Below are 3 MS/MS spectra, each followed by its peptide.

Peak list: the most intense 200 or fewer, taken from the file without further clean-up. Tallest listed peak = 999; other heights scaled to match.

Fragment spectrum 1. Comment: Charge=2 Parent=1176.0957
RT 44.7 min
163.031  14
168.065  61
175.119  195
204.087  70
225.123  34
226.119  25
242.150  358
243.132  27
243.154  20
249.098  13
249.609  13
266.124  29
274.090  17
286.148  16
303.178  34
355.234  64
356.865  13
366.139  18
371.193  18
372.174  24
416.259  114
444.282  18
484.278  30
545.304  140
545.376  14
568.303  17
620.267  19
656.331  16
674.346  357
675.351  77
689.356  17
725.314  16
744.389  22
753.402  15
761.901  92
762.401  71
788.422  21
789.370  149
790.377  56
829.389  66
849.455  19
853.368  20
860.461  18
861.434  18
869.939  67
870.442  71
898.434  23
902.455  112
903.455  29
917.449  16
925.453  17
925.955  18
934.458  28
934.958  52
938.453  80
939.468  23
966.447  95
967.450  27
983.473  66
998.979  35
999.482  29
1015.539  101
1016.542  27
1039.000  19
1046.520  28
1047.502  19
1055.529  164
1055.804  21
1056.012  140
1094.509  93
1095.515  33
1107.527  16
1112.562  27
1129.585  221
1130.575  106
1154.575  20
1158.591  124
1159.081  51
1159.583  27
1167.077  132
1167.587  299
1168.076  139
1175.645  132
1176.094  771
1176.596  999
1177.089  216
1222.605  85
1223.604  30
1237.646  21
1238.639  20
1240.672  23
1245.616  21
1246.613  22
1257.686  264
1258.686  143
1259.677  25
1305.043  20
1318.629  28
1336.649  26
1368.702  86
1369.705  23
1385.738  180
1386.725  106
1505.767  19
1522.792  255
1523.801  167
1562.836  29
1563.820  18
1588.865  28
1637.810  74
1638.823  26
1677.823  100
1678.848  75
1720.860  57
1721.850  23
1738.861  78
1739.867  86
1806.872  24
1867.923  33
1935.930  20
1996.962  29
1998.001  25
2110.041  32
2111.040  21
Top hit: LQLEETDHQKNLLDEELQR
Confidence: near certain
Molecular formula: C99H163N29O37 | Explained intensity: 81% | Backbone bonds with an ion: 17 of 18 | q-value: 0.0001 | Protein match: Plectin (PLEC, Q15149) | Species: Homo sapiens | Measured neutral mass: 2350.177 Da | Residues the ladder does not order: L1-Q2
Peak labels: 175.119 is y1, 225.123 is b2-NH3, 242.150 is b2, 243.132 is internal-LE, 243.154 is b2 isotope, 266.124 is internal-HQ, 286.148 is y2-NH3, 303.178 is y2, 355.234 is b3, 371.193 is internal-QLE, 372.174 is internal-LEE, 416.259 is y3, 484.278 is b4, 545.304 is y4, 656.331 is y5-H2O, 674.346 is y5, 675.351 is y5 isotope, 761.901 is y12^2+, 762.401 is y12^2+ isotope, 789.370 is y6, 790.377 is y6 isotope, 829.389 is b7, 861.434 is y14-NH3^2+, 869.939 is y14^2+, 870.442 is y14^2+ isotope, 902.455 is y7, 903.455 is y7 isotope, 925.453 is y15-H2O^2+, 925.955 is y15-H2O^2+ isotope, 934.458 is y15^2+, 934.958 is y15^2+ isotope, 938.453 is a8, 966.447 is b8, 967.450 is b8 isotope, 998.979 is y16^2+, 999.482 is y16^2+ isotope, 1015.539 is y8, 1016.542 is y8 isotope, 1046.520 is y17-H2O^2+, 1055.529 is y17^2+, 1094.509 is b9, 1095.515 is b9 isotope, 1112.562 is y9-NH3, 1129.585 is y9, 1167.077 is parent-H2O^2+, 1167.587 is parent-NH3^2+, 1176.094 is parent^2+, 1176.596 is parent^2+ isotope, 1177.089 is parent^2+ 2nd isotope, 1222.605 is b10, 1223.604 is b10 isotope, 1257.686 is y10, 1258.686 is y10 isotope, 1318.629 is b11-H2O, 1336.649 is b11, 1368.702 is y11-NH3, 1369.705 is y11-NH3 isotope, 1385.738 is y11, 1505.767 is y12-NH3, 1522.792 is y12, 1523.801 is y12 isotope, 1562.836 is b13, 1637.810 is y13, 1638.823 is y13 isotope, 1677.823 is b14, 1720.860 is y14-H2O, 1721.850 is y14-H2O isotope, 1738.861 is y14, 1739.867 is y14 isotope, 1806.872 is b15, 1867.923 is y15, 1935.930 is b16, 1996.962 is y16, 2110.041 is y17, 2111.040 is y17 isotope

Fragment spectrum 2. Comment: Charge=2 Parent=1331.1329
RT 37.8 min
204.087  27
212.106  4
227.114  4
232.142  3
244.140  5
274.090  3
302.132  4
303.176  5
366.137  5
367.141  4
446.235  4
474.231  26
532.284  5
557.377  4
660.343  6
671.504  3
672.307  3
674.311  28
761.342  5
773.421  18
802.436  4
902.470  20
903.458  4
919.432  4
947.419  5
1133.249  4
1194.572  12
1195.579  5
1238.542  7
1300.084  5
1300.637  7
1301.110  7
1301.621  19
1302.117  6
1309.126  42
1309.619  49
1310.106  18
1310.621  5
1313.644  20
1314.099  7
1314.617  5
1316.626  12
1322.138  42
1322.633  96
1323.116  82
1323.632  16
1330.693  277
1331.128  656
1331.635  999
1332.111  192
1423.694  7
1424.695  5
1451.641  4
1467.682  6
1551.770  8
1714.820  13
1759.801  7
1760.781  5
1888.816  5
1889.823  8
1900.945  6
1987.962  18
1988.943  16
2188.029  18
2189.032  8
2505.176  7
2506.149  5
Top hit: SRTEAESWYQTKYEELQQTAGR
Confidence: near certain
Molecular formula: C114H173N33O41 | Explained intensity: 70% | Backbone bonds with an ion: 14 of 21 | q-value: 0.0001 | Protein match: Keratin, type II cytoskeletal 5 (KRT5, P13647) | Species: Homo sapiens | Measured neutral mass: 2660.251 Da | Residues the ladder does not order: S1-R2, T3-E4, A5-E6, T11-K12, Y13-E14, Q18-T19, G21-R22
Peak labels: 227.114 is b2-NH3, 232.142 is y2, 244.140 is b2, 302.132 is internal-TEA, 303.176 is y3, 446.235 is a4, 474.231 is b4, 532.284 is y5, 660.343 is y6, 674.311 is b6, 761.342 is b7, 773.421 is y7, 902.470 is y8, 919.432 is a8, 947.419 is b8, 1194.572 is y10, 1195.579 is y10 isotope, 1238.542 is b10, 1322.138 is parent-H2O^2+, 1322.633 is parent-NH3^2+, 1331.128 is parent^2+, 1331.635 is parent^2+ isotope, 1423.694 is y12, 1424.695 is y12 isotope, 1467.682 is b12, 1551.770 is y13, 1714.820 is y14, 1759.801 is b14, 1888.816 is b15, 1889.823 is b15 isotope, 1900.945 is y15, 1987.962 is y16, 2188.029 is y18, 2189.032 is y18 isotope

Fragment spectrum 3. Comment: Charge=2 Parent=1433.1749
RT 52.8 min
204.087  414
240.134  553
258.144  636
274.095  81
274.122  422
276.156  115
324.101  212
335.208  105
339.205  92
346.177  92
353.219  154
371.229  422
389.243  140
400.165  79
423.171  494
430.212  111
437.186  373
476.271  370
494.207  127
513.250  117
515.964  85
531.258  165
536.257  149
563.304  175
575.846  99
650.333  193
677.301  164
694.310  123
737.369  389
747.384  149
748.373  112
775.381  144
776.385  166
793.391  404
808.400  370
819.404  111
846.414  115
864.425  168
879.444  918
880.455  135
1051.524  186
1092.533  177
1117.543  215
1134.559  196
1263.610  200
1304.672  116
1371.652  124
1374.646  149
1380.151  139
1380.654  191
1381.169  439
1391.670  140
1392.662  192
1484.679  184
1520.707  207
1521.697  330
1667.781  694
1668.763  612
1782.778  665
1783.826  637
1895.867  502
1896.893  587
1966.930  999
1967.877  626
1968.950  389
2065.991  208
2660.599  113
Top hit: EKLC[Carbamidomethyl]YVALDFEQEMAMVASSSSLEK
Confidence: near certain
Molecular formula: C123H197N29O43S3 | Explained intensity: 33% | Backbone bonds with an ion: 14 of 24 | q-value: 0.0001 | Protein match: POTE ankyrin domain family member J (POTEJ, P0CG39) | Species: Homo sapiens | Measured neutral mass: 2864.335 Da | Residues the ladder does not order: E1-K2, L8-D9, F10-V17, E24-K25
Peak labels: 240.134 is b2-H2O, 258.144 is b2, 276.156 is y2, 353.219 is b3-H2O, 371.229 is b3, 389.243 is y3, 423.171 is internal-C[Carbamidomethyl]YV, 437.186 is internal-LC[Carbamidomethyl]Y, 476.271 is y4, 494.207 is internal-C[Carbamidomethyl]YVA, 513.250 is b4-H2O, 531.258 is b4, 536.257 is internal-LC[Carbamidomethyl]YV, 563.304 is y5, 650.333 is y6, 677.301 is b5-NH3, 694.310 is b5, 737.369 is y7, 775.381 is b6-H2O, 793.391 is b6, 808.400 is y8, 846.414 is b7-H2O, 864.425 is b7, 1092.533 is b9

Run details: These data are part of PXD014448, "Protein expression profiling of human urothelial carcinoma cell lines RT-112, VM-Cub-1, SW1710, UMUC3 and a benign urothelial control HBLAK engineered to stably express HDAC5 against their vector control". Biological source: Homo sapiens. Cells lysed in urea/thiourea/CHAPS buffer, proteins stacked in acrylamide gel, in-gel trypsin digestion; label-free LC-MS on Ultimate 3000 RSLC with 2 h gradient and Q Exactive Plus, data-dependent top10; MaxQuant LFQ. Sample details: strain: HBLAK; material: cultured cells; genotype: empty vector control; health: benign urothelial; medium: CnT-Prime epithelial culture medium. Digested with trypsin. MS/MS fragmentation: HCD.